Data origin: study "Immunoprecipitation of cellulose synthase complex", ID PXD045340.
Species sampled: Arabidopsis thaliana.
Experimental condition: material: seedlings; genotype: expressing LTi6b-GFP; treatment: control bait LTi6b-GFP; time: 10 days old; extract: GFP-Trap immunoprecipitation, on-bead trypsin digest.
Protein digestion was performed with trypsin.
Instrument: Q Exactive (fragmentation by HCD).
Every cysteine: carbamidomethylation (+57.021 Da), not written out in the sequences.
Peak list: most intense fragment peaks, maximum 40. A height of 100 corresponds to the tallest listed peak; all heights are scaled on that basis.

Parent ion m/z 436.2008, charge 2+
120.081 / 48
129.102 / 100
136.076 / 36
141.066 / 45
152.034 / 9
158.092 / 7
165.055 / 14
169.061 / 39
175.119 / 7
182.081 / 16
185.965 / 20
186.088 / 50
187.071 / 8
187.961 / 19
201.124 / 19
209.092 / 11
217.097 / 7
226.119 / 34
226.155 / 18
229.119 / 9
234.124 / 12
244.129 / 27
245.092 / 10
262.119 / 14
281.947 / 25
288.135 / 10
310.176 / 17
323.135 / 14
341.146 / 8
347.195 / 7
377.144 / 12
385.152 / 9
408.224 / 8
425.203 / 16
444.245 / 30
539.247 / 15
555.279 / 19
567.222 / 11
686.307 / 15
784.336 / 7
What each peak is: 120.081: imm F | 136.076: imm Y | 158.092: a2 | 169.061: b2-NH3 | 182.081: y1 | 186.088: b2 | 310.176: y2 | 377.144: int. FND | 425.203: y3 | 539.247: y4
Suggested sequence: ANFNDKY [confident]
Molecular formula: C39H54N10O13
Calculated mass: 870.3872 Da
Precursor error: -0.2 ppm
Backbone bonds with an ion: 5 of 6
Neutral mass: 870.387 Da
Residues whose order the peaks leave open: A1-N2